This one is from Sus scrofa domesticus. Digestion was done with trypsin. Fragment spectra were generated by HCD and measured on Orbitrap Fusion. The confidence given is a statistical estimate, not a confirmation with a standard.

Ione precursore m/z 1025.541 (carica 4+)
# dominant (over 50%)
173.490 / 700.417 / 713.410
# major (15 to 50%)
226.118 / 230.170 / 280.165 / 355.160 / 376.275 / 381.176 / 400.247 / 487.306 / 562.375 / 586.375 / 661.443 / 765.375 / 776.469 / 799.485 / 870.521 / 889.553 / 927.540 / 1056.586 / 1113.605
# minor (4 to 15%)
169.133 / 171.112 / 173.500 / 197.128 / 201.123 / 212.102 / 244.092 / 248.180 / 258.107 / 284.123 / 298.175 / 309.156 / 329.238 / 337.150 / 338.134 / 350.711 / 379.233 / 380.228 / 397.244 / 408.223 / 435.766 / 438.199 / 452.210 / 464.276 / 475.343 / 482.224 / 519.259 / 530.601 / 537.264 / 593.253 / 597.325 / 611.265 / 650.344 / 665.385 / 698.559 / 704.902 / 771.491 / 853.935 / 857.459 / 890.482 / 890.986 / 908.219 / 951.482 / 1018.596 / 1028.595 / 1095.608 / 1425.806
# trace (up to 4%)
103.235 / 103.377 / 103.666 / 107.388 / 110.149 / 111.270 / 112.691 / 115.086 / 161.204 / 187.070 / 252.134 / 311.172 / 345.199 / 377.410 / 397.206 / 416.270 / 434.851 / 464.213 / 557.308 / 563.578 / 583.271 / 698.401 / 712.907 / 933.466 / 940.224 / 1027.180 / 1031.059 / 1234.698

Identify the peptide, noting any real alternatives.
1. [TMT6plex]-VSAVNVAGEGPPGETEPVTVAEPQEPPNVELDVSVK[TMT6plex] | almost certain, 99%

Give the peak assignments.
169.133: int PV-CO
171.112: int AV
187.070: int GE
197.128: int PV
201.123: int VT
212.102: int PN
226.118: int PQ
230.170: cleaved tag
244.092: int GEG
252.134: int GPP
258.107: int QE
280.165: int PVT-H2O
284.123: int EGP
298.175: int PVT
309.156: int PPN
311.172: int PNV
329.238: b(1)
337.150: int EPQ-H2O
355.160: int EPQ
376.275: y(1)
380.228: y(5)-NH3^2
381.176: int EGPP
397.206: int VAEP
397.244: int PVTV
408.223: int PPNV
416.270: b(2)
438.199: int EPPN
452.210: int PQEP
475.343: y(2)
482.224: int PPGET
487.306: b(3)
537.264: int PPNVE
562.375: y(3)
586.375: b(4)
597.325: int PVTVAE
611.265: int PPGETE
661.443: y(4)
700.417: b(5)
704.902: y(11)-NH3^2
713.410: y(11)^2
771.491: a(6)
776.469: y(5)
799.485: b(6)
870.521: b(7)
889.553: y(6)
890.482: y(14)^2
890.986: y(14)^2+i
927.540: b(8)
1018.596: y(7)
1028.595: a(9)
1031.059: y(17)-H2O^2
1056.586: b(9)
1113.605: b(10)
1425.806: y(11)

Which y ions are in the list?
y1, y2, y3, y4, y5, y6, y7, y11 and y14.

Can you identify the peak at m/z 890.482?
The ion y(14)^2 accounts for m/z 890.482: the last 14 residues (PQEPPNVELDVSVK), charge 2+.

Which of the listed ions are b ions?
b1, b2, b3, b4, b5, b6, b7, b8, b9 and b10.